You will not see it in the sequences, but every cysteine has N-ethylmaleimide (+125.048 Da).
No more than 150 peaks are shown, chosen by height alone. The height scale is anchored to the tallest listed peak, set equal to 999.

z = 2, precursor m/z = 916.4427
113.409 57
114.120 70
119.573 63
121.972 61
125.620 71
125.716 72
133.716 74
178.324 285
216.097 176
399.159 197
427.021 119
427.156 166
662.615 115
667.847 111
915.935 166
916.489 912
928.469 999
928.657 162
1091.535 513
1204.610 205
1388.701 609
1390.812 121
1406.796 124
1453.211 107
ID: SQNNPSLYPEQDLAQK (90%)
Molecular formula: C78H122N22O29 | Error: -2.2 ppm | Matched intensity: 48%
Fragment matches:
y8: 928.469
y9: 1091.535
y10: 1204.610
y12: 1388.701
b2: 216.097
b4-NH3: 427.156

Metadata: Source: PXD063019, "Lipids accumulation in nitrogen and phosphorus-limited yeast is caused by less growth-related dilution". The study covers Yarrowia lipolytica and Rhodotorula toruloides. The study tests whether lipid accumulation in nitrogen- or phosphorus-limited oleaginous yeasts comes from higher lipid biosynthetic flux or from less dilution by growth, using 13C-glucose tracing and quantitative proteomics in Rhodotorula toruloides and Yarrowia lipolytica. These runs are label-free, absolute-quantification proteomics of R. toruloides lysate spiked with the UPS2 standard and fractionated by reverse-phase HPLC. Recorded for this sample: strain: IFO0880; material: cells; method: label-free data-dependent acquisition, Orbitrap Fusion Lumos. Peptides were generated by digestion with trypsin. Precursors were fragmented using HCD.